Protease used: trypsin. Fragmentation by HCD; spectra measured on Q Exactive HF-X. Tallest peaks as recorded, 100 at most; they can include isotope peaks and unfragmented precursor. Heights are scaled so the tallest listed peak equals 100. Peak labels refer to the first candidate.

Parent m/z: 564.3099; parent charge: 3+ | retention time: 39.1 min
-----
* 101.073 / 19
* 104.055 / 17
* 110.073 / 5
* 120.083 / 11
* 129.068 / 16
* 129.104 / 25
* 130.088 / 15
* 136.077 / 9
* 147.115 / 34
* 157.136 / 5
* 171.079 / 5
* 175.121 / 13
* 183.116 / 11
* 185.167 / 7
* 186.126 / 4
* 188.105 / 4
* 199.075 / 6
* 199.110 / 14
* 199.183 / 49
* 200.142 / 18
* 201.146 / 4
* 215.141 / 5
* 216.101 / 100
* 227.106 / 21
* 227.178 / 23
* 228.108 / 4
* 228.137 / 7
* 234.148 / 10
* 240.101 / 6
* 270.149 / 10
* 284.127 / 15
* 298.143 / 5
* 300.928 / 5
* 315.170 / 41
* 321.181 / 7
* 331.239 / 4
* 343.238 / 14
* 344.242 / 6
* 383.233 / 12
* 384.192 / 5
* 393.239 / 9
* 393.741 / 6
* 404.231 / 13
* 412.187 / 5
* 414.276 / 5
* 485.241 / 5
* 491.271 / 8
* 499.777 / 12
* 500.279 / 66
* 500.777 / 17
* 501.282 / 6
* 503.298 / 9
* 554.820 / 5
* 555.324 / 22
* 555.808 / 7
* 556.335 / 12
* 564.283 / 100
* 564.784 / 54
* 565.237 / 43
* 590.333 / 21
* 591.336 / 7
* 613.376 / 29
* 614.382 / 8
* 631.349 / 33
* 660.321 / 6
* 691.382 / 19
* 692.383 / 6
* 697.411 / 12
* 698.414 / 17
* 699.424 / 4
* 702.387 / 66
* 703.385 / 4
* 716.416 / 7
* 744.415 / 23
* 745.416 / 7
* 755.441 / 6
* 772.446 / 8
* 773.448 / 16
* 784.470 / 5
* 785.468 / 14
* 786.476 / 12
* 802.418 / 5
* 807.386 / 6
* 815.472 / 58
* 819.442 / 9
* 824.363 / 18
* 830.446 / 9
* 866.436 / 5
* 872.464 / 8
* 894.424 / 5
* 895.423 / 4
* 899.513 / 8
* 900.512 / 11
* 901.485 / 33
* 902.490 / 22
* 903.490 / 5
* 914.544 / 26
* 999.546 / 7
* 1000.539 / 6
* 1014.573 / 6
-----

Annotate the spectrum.
m/z 175.12: y1+
m/z 404.23: y3+
m/z 503.30: y4+
m/z 590.33: y5+
m/z 691.38: y6+
m/z 819.44: y7+
m/z 186.13: b3++
m/z 613.38: b5+
m/z 744.42: b6+
m/z 802.42: y7-NH3+
m/z 101.07: immonium Q
m/z 104.06: immonium M
m/z 591.34: y5+ isotope
m/z 614.38: b5+ isotope
m/z 692.38: y6+ isotope
m/z 745.42: b6+ isotope

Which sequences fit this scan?
TRLEIMQQTSVTQR, probability 99%

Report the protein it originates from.
Glyoxalase/bleomycin resistance/extradiol dioxygenase family protein (CKN69_04960, A0A2R8A3W9, Carnobacterium divergens), residues 50 to 63.

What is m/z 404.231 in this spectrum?
The signal at m/z 404.231 is annotated y3+: the last 3 residues (TQR), charge 1+.

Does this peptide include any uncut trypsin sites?
Count: 1. Location: after R2.

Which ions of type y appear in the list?
y1, y3, y4, y5, y6 and y7.